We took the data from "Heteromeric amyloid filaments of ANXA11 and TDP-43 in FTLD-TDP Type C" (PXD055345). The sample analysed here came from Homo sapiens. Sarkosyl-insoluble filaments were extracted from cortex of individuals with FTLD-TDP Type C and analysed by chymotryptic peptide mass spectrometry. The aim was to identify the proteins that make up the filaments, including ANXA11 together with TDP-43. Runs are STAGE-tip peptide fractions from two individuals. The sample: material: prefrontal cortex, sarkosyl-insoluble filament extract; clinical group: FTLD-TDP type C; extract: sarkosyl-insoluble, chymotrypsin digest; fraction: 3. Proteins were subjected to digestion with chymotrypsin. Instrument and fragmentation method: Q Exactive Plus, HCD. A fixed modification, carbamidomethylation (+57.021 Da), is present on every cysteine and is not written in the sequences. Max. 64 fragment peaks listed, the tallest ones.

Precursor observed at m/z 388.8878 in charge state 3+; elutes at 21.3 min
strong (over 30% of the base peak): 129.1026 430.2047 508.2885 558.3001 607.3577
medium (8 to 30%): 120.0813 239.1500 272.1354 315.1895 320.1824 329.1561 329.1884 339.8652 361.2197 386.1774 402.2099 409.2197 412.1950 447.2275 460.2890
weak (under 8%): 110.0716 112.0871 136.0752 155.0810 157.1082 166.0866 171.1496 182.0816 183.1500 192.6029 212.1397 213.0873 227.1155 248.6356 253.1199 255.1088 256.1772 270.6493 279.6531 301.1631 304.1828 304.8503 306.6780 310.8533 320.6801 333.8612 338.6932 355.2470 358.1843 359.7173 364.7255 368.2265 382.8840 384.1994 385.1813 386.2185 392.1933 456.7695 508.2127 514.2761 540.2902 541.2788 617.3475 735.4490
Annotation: [(166.09, "y1"), (253.12, "y2"), (409.22, "y3"), (508.29, "y4"), (607.36, "y5"), (304.18, "y5 2+"), (735.45, "y6"), (368.23, "y6 2+"), (272.14, "b2"), (329.16, "b3"), (430.20, "b4"), (558.30, "b5"), (279.65, "b5 2+"), (329.19, "b6 2+"), (456.77, "b8 2+"), (392.19, "y3-NH3"), (359.72, "y6-NH3 2+"), (255.11, "b2-NH3"), (412.20, "b4-H2O"), (540.29, "b5-H2O"), (541.28, "b5-NH3"), (270.65, "b5-H2O 2+"), (320.18, "b6-H2O 2+"), (301.16, "a3"), (402.21, "a4"), (382.88, "precursor-H2O 3+"), (256.18, "int VR"), (355.25, "int VVR"), (112.09, "Imm-R-NH3"), (120.08, "Imm-F")]
Shortlist:
1) RN[Deamidated]GTKVVRSF (0.99)
PTMs: deamidation on N2; Formula: C50H85N17O15; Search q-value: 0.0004; Protein's organism: Homo sapiens; Precursor neutral mass: 1163.642 Da